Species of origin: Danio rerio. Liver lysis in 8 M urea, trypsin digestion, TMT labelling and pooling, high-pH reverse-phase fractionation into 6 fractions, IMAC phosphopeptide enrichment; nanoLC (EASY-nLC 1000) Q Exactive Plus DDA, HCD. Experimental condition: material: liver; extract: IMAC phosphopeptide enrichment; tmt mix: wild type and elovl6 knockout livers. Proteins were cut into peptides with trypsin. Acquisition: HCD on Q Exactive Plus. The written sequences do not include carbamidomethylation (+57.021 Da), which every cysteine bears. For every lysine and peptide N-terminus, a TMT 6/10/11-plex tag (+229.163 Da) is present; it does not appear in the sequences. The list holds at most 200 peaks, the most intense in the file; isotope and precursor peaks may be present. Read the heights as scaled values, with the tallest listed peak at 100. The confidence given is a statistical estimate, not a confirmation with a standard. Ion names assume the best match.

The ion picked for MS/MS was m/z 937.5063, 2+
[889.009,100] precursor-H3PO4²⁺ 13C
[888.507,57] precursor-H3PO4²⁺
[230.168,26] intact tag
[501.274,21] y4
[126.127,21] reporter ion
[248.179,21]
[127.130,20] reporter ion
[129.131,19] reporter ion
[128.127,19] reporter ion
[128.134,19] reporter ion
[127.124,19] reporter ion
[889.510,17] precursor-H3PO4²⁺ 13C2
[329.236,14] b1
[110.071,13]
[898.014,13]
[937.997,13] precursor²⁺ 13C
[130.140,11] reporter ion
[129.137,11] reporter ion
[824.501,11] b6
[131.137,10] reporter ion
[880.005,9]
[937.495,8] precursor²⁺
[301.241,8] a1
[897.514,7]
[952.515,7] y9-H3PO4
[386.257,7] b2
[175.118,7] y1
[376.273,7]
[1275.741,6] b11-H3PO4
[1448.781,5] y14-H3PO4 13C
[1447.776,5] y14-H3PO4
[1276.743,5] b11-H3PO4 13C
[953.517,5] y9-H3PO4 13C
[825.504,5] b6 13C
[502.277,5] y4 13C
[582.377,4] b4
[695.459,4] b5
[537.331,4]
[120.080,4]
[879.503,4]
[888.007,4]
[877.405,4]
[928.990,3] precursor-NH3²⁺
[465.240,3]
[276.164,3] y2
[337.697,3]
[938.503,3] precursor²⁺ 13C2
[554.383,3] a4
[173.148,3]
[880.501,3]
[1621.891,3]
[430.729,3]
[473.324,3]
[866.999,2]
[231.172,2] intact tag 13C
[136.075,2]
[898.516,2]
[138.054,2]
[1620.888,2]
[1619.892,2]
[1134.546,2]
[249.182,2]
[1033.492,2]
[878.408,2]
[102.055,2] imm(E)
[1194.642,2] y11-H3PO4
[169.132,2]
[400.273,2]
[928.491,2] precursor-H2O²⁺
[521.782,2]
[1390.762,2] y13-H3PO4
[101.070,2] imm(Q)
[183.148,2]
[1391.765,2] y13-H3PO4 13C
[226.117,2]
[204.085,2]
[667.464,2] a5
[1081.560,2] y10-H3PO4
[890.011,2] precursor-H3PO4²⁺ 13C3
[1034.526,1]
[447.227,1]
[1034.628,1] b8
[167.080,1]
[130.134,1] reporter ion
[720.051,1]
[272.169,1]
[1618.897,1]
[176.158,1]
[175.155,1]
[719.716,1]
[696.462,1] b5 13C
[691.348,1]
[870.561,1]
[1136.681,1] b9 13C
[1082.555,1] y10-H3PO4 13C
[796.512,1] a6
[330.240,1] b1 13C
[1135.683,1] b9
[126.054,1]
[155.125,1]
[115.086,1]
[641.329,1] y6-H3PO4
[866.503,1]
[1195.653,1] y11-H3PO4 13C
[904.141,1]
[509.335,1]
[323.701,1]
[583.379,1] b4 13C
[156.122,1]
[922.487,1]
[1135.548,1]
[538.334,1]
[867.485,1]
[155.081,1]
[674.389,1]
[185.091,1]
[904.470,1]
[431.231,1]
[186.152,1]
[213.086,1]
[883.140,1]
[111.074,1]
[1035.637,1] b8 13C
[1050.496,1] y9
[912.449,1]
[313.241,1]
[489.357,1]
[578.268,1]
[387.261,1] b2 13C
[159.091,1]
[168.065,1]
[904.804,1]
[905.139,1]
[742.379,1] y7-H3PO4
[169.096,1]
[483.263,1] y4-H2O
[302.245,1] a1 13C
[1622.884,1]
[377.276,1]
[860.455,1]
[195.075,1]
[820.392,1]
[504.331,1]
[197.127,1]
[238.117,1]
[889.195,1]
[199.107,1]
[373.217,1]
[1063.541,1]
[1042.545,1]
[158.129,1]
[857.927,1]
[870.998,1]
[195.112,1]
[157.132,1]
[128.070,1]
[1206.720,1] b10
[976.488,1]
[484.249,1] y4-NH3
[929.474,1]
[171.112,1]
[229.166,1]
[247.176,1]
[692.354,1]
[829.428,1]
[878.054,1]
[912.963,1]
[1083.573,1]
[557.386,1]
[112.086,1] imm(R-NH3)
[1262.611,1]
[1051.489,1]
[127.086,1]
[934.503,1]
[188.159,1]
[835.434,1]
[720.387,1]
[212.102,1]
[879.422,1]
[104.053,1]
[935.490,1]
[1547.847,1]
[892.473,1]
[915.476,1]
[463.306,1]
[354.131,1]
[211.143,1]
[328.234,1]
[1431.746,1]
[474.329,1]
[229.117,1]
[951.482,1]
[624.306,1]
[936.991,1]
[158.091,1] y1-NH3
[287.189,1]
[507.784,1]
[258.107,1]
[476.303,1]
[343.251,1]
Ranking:
* VGPVLEPLTAS[Phospho]PQTR - high, 99%
Modifications: phosphorylation on S11 | Molecular formula: C77[13C]4H138N20[15N]O27P | Monoisotopic mass: 1872.9913 Da | Share of listed intensity explained: 69% | Bond coverage: 11 of 14 | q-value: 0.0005 | Organism: Danio rerio | Observed mass: 1872.998 Da | Residues whose order the peaks leave open: P3-V4, P7-L8, P12-Q13